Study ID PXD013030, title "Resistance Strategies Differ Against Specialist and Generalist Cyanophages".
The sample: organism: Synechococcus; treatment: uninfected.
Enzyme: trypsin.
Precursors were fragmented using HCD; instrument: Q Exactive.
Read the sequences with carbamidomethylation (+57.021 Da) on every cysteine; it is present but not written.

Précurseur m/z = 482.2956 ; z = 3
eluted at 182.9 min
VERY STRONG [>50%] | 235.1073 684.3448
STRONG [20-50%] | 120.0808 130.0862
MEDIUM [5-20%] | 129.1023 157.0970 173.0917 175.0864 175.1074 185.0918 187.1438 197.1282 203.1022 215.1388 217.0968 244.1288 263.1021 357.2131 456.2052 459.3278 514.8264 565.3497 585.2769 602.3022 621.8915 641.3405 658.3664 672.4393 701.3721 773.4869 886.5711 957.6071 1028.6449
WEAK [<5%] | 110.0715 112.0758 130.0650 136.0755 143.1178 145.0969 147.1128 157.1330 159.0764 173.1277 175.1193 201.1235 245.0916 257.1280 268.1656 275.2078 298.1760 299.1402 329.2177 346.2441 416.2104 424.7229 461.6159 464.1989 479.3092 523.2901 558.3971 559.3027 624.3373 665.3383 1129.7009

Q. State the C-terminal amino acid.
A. Lysine [K].

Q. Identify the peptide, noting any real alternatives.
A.
  TTLTAAITNVLAKK - 0.99

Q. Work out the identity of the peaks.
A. {"129.1023": "y1-H2O", "130.0862": "y1-NH3", "147.1128": "y1", "175.1074": "a2", "185.0918": "b2-H2O", "203.1022": "b2", "244.1288": "internal TAA", "275.2078": "y2", "298.1760": "b3-H2O", "329.2177": "y3-NH3", "346.2441": "y3", "357.2131": "internal LTAA", "459.3278": "y4", "479.3092": "y9++", "514.8264": "y10++", "558.3971": "y5", "559.3027": "b6", "565.3497": "y11++", "621.8915": "y12++", "672.4393": "y6", "773.4869": "y7", "886.5711": "y8", "957.6071": "y9", "1028.6449": "y10", "1129.7009": "y11"}